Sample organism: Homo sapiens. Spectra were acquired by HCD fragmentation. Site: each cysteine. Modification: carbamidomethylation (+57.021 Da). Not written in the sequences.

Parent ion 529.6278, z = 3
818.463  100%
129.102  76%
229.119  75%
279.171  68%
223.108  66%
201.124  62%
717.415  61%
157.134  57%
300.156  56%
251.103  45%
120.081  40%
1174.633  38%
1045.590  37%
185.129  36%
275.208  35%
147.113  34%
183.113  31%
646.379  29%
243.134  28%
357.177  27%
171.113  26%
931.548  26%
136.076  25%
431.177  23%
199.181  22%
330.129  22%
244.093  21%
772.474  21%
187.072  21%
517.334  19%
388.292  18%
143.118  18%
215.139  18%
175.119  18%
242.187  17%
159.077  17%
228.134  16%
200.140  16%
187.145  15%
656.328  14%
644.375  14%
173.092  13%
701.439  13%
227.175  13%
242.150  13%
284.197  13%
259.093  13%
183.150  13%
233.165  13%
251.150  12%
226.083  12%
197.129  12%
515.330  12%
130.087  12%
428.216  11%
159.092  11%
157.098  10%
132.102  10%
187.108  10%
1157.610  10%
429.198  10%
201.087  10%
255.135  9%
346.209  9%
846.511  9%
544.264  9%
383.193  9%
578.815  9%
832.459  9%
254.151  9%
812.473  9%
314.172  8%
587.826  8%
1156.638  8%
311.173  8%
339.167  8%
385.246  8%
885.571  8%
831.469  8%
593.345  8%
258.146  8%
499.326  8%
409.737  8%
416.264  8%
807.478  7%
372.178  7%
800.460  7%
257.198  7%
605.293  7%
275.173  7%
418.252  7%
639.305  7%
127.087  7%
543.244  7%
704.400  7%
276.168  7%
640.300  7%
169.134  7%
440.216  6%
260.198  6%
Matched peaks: {"y1-H2O": 129.102, "y1-NH3": 130.087, "y1": 147.113, "a2": 201.124, "b2": 229.119, "y2-H2O": 257.198, "y2": 275.208, "b3": 300.156, "int. ALE": 314.172, "int. AEE": 330.129, "int. LEN-H2O": 339.167, "int. LEN": 357.177, "int. EEL": 372.178, "y3": 388.292, "y7²⁺": 409.737, "int. ALEN": 428.216, "int. DALE": 429.198, "int. TAEE": 431.177, "y4-H2O": 499.326, "y4": 517.334, "y10-H2O²⁺": 578.815, "y10²⁺": 587.826, "b6-NH3": 639.305, "y5": 646.379, "b6": 656.328, "y6": 717.415, "y7-H2O": 800.460, "y7": 818.463, "y8": 931.548, "y9": 1045.590, "y10-NH3": 1157.610, "y10": 1174.633}
Best candidate: LDALENLTAEELKK (99%)
Molecular formula: C69H119N17O25 | Calculated monoisotopic mass: 1585.8563 Da | Precursor error: +3.3 ppm | Explained intensity: 45% | Bond coverage: 12 of 13 | From protein: Apoptosis-associated speck-like protein containing a CARD (PYCARD, Q9ULZ3) | Measured neutral mass: 1585.862 Da | Order not shown by the fragments: L1-D2